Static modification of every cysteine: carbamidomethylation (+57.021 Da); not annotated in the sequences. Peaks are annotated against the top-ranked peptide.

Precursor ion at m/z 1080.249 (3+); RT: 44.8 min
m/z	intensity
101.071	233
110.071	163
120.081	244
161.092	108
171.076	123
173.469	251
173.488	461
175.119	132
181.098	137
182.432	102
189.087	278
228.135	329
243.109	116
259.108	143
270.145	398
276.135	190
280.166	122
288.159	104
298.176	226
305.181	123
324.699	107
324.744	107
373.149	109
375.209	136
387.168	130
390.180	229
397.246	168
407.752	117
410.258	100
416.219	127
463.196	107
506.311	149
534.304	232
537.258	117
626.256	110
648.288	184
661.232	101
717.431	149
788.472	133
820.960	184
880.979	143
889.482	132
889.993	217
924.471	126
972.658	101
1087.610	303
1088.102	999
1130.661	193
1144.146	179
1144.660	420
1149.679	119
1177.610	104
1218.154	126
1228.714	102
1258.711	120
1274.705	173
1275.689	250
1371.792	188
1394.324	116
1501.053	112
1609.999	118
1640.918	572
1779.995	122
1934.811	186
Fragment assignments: 175.12 (y1), 717.43 (y5), 788.47 (y6), 1130.66 (y9), 1258.71 (y10), 1371.79 (y11), 1640.92 (y14), 820.96 (y14^2+), 889.48 (y15^2+), 1087.61 (y19^2+), 1144.15 (y20^2+), 1274.71 (y22^2+), 189.09 (b2), 288.16 (b3), 416.22 (b4), 506.31 (y8-H2O^2+), 880.98 (y15-NH3^2+), 171.08 (b2-H2O), 270.15 (b3-H2O), 161.09 (a2), 280.17 (int PTV-H2O), 298.18 (int PTV), 390.18 (int FQN), 397.25 (int PTVV), 534.30 (int PTVVH), 101.07 (Q immonium), 110.07 (H immonium), 120.08 (F immonium)
Top candidate: TSVQFQNFLPTVVHPGDLQTQLAVQTK[hydroxyisobutyryl]R
Confidence: low
Also possible: none close
Precursor neutral mass: 3237.725 Da

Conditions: The sample analysed here came from Mus musculus. The enzyme used for digestion was trypsin. The instrument in this experiment was Q Exactive Plus; ions were fragmented by HCD.